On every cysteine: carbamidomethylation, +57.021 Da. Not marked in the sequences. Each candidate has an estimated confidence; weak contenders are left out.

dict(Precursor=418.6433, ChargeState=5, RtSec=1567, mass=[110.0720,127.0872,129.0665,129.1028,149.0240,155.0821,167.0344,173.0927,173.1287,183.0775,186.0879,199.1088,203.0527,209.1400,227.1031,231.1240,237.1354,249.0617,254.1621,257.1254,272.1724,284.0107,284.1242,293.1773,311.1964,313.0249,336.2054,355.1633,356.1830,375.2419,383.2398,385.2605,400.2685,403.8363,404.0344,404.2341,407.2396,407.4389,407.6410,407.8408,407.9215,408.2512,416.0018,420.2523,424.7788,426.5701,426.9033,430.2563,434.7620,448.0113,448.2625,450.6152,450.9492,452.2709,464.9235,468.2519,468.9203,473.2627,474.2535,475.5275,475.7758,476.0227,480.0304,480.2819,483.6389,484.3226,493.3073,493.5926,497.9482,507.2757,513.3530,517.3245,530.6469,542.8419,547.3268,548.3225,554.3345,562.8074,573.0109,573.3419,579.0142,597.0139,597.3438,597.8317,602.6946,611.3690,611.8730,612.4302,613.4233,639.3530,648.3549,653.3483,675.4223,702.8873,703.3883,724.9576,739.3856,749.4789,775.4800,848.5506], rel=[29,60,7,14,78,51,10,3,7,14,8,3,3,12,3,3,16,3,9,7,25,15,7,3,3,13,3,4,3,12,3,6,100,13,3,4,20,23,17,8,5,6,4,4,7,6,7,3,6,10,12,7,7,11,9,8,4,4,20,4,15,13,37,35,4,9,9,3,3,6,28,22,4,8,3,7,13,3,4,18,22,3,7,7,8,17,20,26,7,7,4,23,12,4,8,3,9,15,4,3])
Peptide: GPEAGQTVKHVHVHVLPRK (confidence 0.99)
PTMs: none | Formula: C93H153N31O24 | Monoisotopic mass: 2088.1705 Da | Backbone bonds with an ion: 15 of 18 | Residues the ladder does not order: G5-Q6, P17-K19
Peak identities: {"y3": 400.2685, "y4": 513.3530, "y5": 612.4302, "y6": 749.4789, "y6^2": 375.2419, "y7": 848.5506, "y7^2": 424.7788, "y8^2": 493.3073, "y9^2": 542.8419, "y10^2": 611.3690, "y10^3": 407.9215, "y11^2": 675.4223, "y11^3": 450.6152, "y12^2": 724.9576, "y12^3": 483.6389, "y13^2": 775.4800, "y13^3": 517.3245, "y15^3": 579.0142, "y16^3": 602.6946, "y18^5": 407.2396, "b2": 155.0821, "b3": 284.1242, "b4": 355.1633, "b14^2": 739.3856, "y1-H2O": 129.1028, "y3-NH3": 383.2398, "a2": 127.0872, "internal AGQ": 257.1254, "internal VHV": 336.2054, "internal HVHV": 473.2627, "H immonium": 110.0720, "y18^5+i": 407.4389, "y18^5+2i": 407.6410, "y18^5+3i": 407.8408, "y11^3+i": 450.9492, "y10^2+i": 611.8730}

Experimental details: The sample was obtained from Homo sapiens. Fragmented using HCD.